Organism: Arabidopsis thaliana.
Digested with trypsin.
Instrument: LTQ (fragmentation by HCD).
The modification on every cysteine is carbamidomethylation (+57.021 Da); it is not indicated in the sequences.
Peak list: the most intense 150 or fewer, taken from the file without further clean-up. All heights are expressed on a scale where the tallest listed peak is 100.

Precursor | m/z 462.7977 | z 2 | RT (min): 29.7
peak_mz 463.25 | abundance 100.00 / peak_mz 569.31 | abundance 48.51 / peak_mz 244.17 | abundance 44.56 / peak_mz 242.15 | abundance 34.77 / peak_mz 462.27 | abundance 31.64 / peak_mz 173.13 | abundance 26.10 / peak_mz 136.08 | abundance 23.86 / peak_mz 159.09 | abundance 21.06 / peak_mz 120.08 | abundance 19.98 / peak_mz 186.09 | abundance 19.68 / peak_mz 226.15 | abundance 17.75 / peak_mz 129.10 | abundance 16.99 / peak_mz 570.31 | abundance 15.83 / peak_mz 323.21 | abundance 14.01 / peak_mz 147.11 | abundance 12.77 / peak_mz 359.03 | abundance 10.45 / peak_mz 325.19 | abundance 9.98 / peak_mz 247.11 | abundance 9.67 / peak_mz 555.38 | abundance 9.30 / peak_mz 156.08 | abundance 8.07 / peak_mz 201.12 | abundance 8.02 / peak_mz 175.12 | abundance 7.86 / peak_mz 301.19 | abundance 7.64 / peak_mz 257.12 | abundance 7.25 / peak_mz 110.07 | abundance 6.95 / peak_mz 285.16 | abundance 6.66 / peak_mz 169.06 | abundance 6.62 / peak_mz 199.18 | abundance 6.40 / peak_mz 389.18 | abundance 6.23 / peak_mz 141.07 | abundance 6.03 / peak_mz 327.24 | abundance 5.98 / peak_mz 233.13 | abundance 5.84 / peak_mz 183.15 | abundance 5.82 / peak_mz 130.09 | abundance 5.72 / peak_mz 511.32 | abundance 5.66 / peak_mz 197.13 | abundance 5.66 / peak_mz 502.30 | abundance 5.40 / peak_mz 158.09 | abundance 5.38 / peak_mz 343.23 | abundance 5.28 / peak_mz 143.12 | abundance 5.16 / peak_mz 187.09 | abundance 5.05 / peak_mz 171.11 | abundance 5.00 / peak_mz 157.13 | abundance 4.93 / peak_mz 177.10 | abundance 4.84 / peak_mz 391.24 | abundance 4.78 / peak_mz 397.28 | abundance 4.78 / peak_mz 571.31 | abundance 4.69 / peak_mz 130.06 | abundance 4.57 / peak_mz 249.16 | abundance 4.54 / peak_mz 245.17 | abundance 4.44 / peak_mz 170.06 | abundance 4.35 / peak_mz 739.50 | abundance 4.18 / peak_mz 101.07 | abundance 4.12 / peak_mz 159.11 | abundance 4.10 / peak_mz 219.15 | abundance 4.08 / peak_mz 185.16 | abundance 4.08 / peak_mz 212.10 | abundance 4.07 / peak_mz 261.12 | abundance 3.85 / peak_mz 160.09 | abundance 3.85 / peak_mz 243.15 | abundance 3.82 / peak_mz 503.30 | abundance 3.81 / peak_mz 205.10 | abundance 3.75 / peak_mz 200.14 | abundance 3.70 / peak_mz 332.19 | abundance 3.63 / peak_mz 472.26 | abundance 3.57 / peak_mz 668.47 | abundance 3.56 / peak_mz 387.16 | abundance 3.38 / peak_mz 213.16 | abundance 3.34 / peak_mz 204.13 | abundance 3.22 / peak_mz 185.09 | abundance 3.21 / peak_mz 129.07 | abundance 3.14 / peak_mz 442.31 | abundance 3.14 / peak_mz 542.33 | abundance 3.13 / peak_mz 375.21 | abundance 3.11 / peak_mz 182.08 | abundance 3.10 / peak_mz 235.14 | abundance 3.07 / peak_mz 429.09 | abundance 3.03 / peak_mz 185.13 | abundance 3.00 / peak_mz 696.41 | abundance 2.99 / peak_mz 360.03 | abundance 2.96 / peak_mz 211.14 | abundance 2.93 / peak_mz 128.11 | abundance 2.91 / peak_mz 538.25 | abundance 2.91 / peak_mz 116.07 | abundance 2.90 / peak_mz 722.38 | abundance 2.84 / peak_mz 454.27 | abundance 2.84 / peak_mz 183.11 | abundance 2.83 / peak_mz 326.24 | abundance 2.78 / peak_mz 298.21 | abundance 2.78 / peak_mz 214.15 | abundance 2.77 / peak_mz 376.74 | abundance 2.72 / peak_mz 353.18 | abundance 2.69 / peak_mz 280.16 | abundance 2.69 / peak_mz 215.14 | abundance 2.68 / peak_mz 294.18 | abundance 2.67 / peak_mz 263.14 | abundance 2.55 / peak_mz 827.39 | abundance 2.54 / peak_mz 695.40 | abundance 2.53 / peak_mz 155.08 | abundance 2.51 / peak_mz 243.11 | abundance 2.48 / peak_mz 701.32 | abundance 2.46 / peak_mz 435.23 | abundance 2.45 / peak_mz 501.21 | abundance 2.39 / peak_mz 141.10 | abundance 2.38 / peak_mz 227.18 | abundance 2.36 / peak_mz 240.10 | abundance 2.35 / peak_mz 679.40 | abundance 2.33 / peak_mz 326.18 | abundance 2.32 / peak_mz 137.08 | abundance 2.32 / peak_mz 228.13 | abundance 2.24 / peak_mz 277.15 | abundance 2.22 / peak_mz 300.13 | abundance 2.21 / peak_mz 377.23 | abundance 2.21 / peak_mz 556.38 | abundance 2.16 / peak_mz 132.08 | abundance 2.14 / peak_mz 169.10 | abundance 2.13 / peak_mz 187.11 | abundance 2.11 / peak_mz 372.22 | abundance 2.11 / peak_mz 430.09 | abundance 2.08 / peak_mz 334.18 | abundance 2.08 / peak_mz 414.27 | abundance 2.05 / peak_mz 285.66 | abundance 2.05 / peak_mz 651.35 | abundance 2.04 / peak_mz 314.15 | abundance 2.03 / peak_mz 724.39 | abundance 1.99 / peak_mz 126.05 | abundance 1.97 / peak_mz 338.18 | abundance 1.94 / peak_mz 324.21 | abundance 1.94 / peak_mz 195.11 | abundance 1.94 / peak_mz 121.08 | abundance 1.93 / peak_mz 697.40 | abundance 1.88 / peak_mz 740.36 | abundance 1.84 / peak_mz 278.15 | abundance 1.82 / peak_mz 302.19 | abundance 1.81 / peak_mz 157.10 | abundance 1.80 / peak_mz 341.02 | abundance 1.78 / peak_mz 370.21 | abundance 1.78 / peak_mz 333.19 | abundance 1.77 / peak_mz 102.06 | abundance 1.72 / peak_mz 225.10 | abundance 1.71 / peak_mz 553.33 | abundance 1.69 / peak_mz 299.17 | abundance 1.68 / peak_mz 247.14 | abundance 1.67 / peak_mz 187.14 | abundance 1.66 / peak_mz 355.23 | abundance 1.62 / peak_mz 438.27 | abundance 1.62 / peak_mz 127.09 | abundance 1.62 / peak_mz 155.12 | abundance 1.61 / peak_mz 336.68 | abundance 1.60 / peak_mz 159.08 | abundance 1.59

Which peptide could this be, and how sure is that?
1) ANALLVVPK (firm, 99%)

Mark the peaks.
129.10,y1-H2O
130.09,y1-NH3
147.11,y1
158.09,a2
169.06,b2-NH3
186.09,b2
226.15,y2-H2O
240.10,b3-NH3
244.17,y2
245.17,y2 isotope
257.12,b3
343.23,y3
353.18,b4-NH3
442.31,y4
555.38,y5
556.38,y5 isotope
668.47,y6
739.50,y7

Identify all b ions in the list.
b2 and b3.

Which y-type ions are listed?
y1, y2, y3, y4, y5, y6 and y7.

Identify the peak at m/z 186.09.
m/z 186.09: b2, the first 2 residues (AN), charge 1+.